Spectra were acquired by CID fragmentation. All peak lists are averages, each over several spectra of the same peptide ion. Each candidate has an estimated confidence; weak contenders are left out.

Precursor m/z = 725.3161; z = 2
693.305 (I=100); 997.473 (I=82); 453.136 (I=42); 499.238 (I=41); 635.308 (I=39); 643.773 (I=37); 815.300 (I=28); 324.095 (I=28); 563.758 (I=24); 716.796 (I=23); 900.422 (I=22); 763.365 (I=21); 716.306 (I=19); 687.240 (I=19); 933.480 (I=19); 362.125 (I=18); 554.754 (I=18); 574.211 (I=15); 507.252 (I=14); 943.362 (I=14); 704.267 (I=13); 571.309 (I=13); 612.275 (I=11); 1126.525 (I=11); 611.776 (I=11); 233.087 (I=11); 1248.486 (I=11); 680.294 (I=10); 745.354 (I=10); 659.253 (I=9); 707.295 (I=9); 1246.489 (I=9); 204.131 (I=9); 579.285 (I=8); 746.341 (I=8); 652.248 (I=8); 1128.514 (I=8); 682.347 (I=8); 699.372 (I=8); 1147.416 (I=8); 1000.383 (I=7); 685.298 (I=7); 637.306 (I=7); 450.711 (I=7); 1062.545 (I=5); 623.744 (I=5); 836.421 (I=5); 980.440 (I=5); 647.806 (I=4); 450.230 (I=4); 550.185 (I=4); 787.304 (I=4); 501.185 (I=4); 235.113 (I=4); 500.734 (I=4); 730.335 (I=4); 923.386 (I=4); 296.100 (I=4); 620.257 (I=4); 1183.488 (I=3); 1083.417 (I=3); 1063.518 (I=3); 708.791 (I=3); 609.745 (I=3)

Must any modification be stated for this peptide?
Affirmative: carbamidomethylation on C2 and oxidation on M10.

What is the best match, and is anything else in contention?
YC[Carbamidomethyl]EPHQGAGM[Oxidation]VGK, probability 99%

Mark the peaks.
- 204.131: y_2+ +GK
- 450.230: y_4+ +M[Oxidation]V
- 507.252: y_5+ +G
- 635.308: y_7+ +GA
- 763.365: y_8+ +Q
- 900.422: y_9+ +H
- 450.711: y_9++
- 997.473: y_10+ +P
- 499.238: y_10++
- 1126.525: y_11+ +E
- 563.758: y_11++
- 643.773: y_12++ +C[Carbamidomethyl]
- 324.095: b_2+ +YC[Carbamidomethyl]
- 453.136: b_3+ +E
- 550.185: b_4+ +P
- 687.240: b_5+ +H
- 815.300: b_6+ +Q
- 943.362: b_8+ +GA
- 1000.383: b_9+ +G
- 1147.416: b_10+ +M[Oxidation]
- 574.211: b_10++
- 1246.489: b_11+ +V
- 623.744: b_11++
- 652.248: b_12++ +G
- 571.309: y_7-CH4SO+
- 699.372: y_8-CH4SO+
- 746.341: y_8-NH3+
- 836.421: y_9-CH4SO+
- 933.480: y_10-CH4SO+
- 980.440: y_10-NH3+
- 554.754: y_11-H2O++
- 611.776: y_12-CH4SO++
- 1083.417: b_10-CH4SO+
- 296.100: a_2+
- 659.253: a_5+
- 787.304: a_6+
- 693.305: parent-CH4SO++
- 716.306: parent-H2O++
- 716.796: parent-NH3++
- 235.113: internal-PH
- 612.275: y_12-CH4SO++ M+1

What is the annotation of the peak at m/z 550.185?
That's b_4+ at m/z 550.185, in other words the first 4 residues (YCEP), charge 1+.

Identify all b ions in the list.
b2, b3, b4, b5, b6, b8, b9, b10, b11 and b12.

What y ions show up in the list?
y2, y4, y5, y7, y8, y9, y10, y11 and y12.